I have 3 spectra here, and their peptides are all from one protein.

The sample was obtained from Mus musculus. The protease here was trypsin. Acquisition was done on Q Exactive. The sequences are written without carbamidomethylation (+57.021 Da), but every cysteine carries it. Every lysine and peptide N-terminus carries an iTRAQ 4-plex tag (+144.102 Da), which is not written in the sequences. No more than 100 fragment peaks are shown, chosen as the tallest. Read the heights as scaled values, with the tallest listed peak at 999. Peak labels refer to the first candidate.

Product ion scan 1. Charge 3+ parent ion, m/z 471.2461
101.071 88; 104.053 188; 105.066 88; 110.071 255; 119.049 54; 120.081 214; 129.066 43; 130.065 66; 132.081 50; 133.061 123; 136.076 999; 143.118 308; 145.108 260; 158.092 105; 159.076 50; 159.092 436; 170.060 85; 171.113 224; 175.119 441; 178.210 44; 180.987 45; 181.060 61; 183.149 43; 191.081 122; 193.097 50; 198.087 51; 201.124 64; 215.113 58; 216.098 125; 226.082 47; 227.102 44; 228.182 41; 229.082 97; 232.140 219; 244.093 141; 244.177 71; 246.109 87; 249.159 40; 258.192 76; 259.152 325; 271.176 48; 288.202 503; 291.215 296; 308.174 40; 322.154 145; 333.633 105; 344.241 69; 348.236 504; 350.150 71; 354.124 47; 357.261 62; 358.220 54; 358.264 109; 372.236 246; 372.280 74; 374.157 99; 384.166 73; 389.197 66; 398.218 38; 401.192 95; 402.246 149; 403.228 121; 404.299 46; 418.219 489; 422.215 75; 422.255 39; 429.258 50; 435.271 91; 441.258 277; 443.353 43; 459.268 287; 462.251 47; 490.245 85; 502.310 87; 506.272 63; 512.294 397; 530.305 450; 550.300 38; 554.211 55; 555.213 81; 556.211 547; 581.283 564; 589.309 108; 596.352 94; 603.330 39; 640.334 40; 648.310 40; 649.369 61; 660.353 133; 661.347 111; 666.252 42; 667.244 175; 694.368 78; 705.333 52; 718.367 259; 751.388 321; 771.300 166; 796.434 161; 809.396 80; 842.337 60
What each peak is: 175.119 [y1 +R] | 232.140 [y2 +G] | 418.219 [y3 +W] | 581.283 [y4 +Y] | 694.368 [y5 +L] | 751.388 [y6 +G] | 259.152 [b1 +N] | 372.236 [b2 +I] | 459.268 [b3 +S] | 530.305 [b4 +A] | 661.347 [b5 +M] | 718.367 [b6 +G] | 158.092 [y1-NH3] | 215.113 [y2-NH3] | 401.192 [y3-NH3] | 441.258 [b3-H2O] | 512.294 [b4-H2O] | 344.241 [a2] | 502.310 [a4] | 143.118 [internal GL-CO] | 159.076 [internal SA] | 171.113 [internal GL] | 201.124 [internal IS] | 322.154 [internal YW-CO] | 350.150 [internal YW] | 104.053 [imm(M)] | 136.076 [imm(Y)] | 159.092 [imm(W)] | 145.108 [whole tag]
Leading candidate: NISAMGLYWGR
Confidence: 99%

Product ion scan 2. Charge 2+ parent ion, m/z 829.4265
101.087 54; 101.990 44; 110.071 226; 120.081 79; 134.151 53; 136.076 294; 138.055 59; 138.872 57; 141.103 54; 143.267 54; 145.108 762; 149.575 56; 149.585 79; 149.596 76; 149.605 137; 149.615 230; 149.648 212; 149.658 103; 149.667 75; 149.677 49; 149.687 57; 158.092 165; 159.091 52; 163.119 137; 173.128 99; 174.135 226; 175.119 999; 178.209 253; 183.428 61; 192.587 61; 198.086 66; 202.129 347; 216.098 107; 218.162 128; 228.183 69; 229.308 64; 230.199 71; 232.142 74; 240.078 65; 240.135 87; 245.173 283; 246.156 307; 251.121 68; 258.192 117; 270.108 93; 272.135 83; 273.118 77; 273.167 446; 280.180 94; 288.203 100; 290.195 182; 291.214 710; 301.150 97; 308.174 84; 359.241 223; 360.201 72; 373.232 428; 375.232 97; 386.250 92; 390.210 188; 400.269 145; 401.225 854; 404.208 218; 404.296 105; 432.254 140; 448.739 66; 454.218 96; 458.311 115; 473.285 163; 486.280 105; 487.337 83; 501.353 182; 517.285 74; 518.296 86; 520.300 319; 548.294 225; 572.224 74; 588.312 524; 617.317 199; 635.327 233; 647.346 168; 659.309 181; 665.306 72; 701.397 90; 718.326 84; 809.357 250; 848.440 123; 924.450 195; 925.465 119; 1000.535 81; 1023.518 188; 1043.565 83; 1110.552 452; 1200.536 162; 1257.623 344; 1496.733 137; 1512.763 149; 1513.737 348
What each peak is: 175.119 [y1 +R] | 288.203 [y2 +L] | 375.232 [y3 +S] | 432.254 [y4 +G] | 647.346 [y6 +SQ] | 924.450 [y8 +NY] | 1023.518 [y9 +V] | 1110.552 [y10 +S] | 1257.623 [y11 +F] | 202.129 [b1 +G] | 273.167 [b2 +A] | 401.225 [b3 +Q] | 548.294 [b4 +F] | 635.327 [b5 +S] | 848.440 [b7 +VN] | 158.092 [y1-NH3] | 454.218 [y8-NH3 2+] | 617.317 [b5-H2O] | 174.135 [a1] | 245.173 [a2] | 373.232 [a3] | 520.300 [a4] | 273.118 [internal SQG] | 301.150 [internal SVN] | 120.081 [imm(F)] | 136.076 [imm(Y)] | 145.108 [whole tag]
Leading candidate: GAQFSVNYSQGSLR
Confidence: 99%

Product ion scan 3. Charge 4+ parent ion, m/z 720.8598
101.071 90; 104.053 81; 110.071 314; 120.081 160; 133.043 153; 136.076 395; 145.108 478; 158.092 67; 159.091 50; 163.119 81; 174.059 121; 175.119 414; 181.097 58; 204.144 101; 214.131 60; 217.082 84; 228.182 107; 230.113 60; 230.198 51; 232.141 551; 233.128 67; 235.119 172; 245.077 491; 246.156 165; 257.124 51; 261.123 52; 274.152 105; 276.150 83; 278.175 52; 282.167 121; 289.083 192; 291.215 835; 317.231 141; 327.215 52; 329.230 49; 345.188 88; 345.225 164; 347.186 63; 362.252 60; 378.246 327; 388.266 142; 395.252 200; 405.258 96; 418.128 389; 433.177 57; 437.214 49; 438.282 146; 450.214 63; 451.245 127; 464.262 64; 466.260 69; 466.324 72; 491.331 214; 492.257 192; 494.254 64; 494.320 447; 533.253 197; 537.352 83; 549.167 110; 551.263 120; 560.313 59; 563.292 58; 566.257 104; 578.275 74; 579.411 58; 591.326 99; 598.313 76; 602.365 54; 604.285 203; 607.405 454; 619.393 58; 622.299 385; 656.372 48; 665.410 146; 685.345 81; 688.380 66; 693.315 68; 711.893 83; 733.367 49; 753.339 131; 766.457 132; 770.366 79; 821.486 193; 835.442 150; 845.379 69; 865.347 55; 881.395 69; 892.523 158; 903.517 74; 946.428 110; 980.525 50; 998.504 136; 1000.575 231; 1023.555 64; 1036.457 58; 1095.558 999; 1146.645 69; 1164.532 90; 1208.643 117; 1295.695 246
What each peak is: 291.215 [y1 +K] | 438.282 [y2 +F] | 537.352 [y3 +V] | 665.410 [y5 +GA] | 766.457 [y6 +T] | 903.517 [y7 +H] | 1000.575 [y8 +P] | 232.141 [b1 +S] | 450.214 [b3 +MS] | 551.263 [b4 +T] | 622.299 [b5 +A] | 753.339 [b6 +M] | 881.395 [b7 +Q] | 560.313 [y9-H2O 2+] | 533.253 [b4-H2O] | 604.285 [b5-H2O] | 204.144 [a1] | 230.113 [internal TGA] | 563.292 [internal PHTGAV] | 101.071 [imm(Q)] | 104.053 [imm(M)] | 110.071 [imm(H)] | 120.081 [imm(F)] | 133.043 [imm(C(cam))] | 136.076 [imm(Y)] | 145.108 [whole tag]
Leading candidate: SMSTAMQYCQQGLIHPHTGAVFK
Confidence: 99%

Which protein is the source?
Quinone oxidoreductase-like protein 2 (Cryzl2, Q3UNZ8).

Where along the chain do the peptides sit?
GAQFSVNYSQGSLR (209-222), NISAMGLYWGR (281-291), SMSTAMQYCQQGLIHPHTGAVFK (303-325).

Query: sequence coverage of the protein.
That is 48 of 350 residues, so 14%.